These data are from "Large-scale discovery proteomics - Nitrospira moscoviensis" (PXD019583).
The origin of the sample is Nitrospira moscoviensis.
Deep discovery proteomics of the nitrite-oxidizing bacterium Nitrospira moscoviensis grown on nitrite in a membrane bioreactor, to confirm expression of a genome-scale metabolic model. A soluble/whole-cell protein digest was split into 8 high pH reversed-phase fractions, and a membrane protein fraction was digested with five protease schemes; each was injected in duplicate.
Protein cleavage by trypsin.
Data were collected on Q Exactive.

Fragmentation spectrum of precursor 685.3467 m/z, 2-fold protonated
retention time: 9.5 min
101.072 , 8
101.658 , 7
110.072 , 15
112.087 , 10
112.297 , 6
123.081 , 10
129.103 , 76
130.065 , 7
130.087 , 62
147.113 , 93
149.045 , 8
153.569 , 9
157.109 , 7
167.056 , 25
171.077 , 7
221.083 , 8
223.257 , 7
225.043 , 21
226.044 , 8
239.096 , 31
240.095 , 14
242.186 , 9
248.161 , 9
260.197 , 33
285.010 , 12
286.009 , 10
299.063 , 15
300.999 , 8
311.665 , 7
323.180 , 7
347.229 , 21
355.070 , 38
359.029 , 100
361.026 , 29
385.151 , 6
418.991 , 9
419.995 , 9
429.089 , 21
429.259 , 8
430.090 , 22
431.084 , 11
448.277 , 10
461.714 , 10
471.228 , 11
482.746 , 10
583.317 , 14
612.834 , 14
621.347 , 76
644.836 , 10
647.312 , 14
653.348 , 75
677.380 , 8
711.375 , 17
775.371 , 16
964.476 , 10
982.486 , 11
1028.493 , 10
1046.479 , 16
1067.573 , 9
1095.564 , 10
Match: RM(+15.99)LTEQM(+15.99)TSLK
Match probability: 99%
Elemental formula: C55H100N16O20S2
Intensity explained: 40%
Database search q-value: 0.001
Protein match: ATP-dependent zinc metalloprotease FtsH (ftsH, A0A0K2GB75)
Assigned peaks: immonium Q 101.072 | immonium R-NH3 112.087 | y1-H2O 129.103 | y1-NH3 130.087 | y1 147.113 | y2-H2O 242.186 | y2 260.197 | y3 347.229 | y4 448.277 | b7 2+ 461.714 | b5-CH4SO 583.317 | b5 647.312 | precursor-CH4SO 2+ 653.348 | b6-CH4SO 711.375 | b6 775.371